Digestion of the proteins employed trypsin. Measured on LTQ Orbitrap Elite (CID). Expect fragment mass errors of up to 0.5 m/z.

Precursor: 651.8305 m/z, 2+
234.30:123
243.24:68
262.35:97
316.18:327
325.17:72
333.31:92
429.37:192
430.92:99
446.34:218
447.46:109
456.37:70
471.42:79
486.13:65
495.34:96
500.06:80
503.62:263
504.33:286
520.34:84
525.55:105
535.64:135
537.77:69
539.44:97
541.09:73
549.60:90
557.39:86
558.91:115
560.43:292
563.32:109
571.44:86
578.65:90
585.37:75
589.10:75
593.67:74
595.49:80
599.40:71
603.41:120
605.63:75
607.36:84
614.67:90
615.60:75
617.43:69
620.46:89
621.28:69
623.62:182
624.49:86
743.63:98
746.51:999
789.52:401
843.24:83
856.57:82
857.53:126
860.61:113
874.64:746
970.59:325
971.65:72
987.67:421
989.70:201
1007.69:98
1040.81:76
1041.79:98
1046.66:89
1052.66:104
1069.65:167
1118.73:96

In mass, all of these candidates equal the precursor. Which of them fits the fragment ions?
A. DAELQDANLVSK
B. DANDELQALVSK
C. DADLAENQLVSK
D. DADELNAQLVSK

Answer: A (DAELQDANLVSK). The number of matched b and y ions is 15 for A, 7 for B, 9 for C and 8 for D.

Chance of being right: 0.99
Annotated peaks: 746.51 [y7], 874.64 [y8], 987.67 [y9], 316.18 [b3], 970.59 [b9], 560.43 [y5], 446.34 [y4], 429.37 [b4], 1069.65 [b10], 857.53 [b8], 234.30 [y2], 558.91 [y10^2], 1052.66 [b10-NH3], 539.44 [b5-H2O], 333.31 [y3], 557.39 [b5], 856.57 [y8-H2O], 971.65 [b9+i]